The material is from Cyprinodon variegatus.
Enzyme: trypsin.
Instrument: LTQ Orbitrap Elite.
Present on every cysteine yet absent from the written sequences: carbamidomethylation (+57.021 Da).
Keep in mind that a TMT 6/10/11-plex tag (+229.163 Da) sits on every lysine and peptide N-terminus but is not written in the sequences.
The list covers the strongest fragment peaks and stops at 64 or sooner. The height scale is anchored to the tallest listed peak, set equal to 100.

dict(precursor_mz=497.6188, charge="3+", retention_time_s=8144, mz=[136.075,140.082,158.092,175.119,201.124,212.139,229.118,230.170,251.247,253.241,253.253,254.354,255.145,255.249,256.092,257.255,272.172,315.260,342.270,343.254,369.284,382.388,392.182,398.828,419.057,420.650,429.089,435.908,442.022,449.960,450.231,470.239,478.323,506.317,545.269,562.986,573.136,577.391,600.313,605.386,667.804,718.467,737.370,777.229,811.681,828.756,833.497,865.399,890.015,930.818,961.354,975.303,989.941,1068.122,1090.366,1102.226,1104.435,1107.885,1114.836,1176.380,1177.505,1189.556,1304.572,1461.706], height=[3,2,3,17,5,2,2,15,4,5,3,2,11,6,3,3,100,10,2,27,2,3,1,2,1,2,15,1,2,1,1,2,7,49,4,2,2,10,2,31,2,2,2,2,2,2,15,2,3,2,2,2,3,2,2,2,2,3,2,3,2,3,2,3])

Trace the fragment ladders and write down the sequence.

At charge 3+, a precursor m/z of 497.6188 gives a neutral mass of 1489.835 Da.

From a start of water plus a proton (19.018), the y ions read from the C-terminal end:
y1 175.119: +156.101 = R
y2 272.172: +97.053 = P
y(n) 545.269: +273.097 = possibly C(+57.02) + L/I, or S + W (order not shown)
From the last y ion to the whole peptide (MH+): 945.57 = a gap, not read here

From a start of one proton (1.007), the b ions read from the N-terminal end:
b1 343.254: +342.247 = L/I with the terminal +229.16
b2 506.317: +163.063 = Y
b3 605.386: +99.069 = V
b4 718.467: +113.081 = L/I
b5 833.497: +115.030 = D

b 833.497 plus y 545.269 differs from the neutral mass plus two protons by 113.08 = L/I

Together the steps give LYVLDL{273.097}PR, with each open stretch written as its mass. L stands for leucine or isoleucine, which have the same mass.

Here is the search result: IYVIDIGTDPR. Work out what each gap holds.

273.097: GTD, 273.096 by calculation
The whole peptide comes to 1489.834 Da, against 1489.835 measured.

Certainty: 99%
Peak annotations: immonium Y (136.08), y1-17 (158.09), y1 (175.12), int. ID-28 (201.12), int. ID (229.12), whole tag (230.17), y2-17 (255.15), y2 (272.17), a1 (315.26), b1 (343.25), y4-18 (470.24), a2 (478.32), b2 (506.32), y5 (545.27), a3 (577.39), b3 (605.39), b4 (718.47), b5 (833.50)